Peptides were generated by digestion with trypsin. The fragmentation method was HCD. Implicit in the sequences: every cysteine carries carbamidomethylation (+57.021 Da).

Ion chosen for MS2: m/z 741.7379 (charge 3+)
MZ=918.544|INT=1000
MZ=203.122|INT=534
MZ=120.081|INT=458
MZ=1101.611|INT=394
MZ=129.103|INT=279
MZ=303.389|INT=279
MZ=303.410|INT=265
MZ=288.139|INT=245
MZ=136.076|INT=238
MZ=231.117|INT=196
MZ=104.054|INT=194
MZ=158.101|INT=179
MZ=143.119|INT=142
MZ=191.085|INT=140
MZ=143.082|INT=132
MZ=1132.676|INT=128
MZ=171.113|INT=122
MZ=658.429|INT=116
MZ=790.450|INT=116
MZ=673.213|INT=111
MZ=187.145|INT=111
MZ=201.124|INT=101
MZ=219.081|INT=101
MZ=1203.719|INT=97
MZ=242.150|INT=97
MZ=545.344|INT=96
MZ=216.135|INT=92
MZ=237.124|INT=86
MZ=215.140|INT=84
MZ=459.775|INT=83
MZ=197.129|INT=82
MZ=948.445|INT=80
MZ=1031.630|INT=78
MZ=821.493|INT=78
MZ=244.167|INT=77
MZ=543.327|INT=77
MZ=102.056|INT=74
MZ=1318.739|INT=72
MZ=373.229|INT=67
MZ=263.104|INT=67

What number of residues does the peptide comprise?
20 residues long.

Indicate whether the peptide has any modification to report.
The answer is no.

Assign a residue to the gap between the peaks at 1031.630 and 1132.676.
A gap of 101.046 fits threonine (T), residue mass 101.048.

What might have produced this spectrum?
MVGLAQGTFDATIPYLLERK 0.99

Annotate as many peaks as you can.
102.056,E immonium
104.054,M immonium
120.081,F immonium
129.103,y1-H2O
136.076,Y immonium
143.119,GL-CO internal
171.113,GL internal
187.145,TI-CO internal
197.129,TI-H2O internal
203.122,a2
215.140,TI internal
231.117,b2
242.150,GLA internal
263.104,FD internal
288.139,b3
459.775,y7++
545.344,y4
658.429,y5
821.493,y6
918.544,y7
1031.630,y8
1132.676,y9
1203.719,y10
1318.739,y11

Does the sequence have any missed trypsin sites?
Missed cleavages: 1; C-terminal to R19.

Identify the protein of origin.
Short/branched chain specific acyl-CoA dehydrogenase, mitochondrial (CG3902, Q95U46), residues 281 to 300 (other genes whose proteins hold it: 1).